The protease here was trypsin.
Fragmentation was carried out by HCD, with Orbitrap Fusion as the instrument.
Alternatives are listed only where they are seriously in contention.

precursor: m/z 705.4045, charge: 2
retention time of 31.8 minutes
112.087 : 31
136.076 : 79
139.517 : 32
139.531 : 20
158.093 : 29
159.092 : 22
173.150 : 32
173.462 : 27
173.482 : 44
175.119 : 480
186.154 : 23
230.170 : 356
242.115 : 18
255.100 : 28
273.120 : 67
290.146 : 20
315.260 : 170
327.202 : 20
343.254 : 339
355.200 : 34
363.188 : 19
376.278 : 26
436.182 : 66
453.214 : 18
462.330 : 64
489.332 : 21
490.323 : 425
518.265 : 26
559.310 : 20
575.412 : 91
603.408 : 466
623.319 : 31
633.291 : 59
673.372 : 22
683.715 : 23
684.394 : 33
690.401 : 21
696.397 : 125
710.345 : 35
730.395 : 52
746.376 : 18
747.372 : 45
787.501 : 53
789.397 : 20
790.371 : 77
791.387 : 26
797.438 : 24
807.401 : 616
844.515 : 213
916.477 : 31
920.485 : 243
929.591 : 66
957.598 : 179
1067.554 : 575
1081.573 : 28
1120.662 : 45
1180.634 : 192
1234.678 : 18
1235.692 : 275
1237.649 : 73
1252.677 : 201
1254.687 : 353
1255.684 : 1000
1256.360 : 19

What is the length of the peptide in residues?
It contains 10 residues.

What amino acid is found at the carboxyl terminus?
Arginine [R].

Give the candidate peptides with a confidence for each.
[TMT6plex]-LFLPSGLYDR 99%

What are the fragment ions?
  112.087 R-NH3 immonium
  136.076 Y immonium
  158.093 y1-NH3
  175.119 y1
  230.170 tag ion
  242.115 internal-PSG
  273.120 y2-NH3
  290.146 y2
  315.260 a1
  343.254 b1
  355.200 internal-LPSG
  436.182 y3-NH3
  453.214 y3
  462.330 a2
  490.323 b2
  518.265 internal-PSGLY
  575.412 a3
  603.408 b3
  623.319 y5
  633.291 internal-PSGLYD
  696.397 precursor-H2O++
  710.345 y6
  789.397 y7-H2O
  790.371 y7-NH3
  807.401 y7
  844.515 b6
  920.485 y8
  957.598 b7
  1067.554 y9
  1120.662 b8
  1235.692 b9

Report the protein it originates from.
Chlorophyll a-b binding protein, chloroplastic (lhcb5, Q9FEK6), residues 59 to 68.

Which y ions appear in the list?
y1, y2, y3, y5, y6, y7, y8 and y9.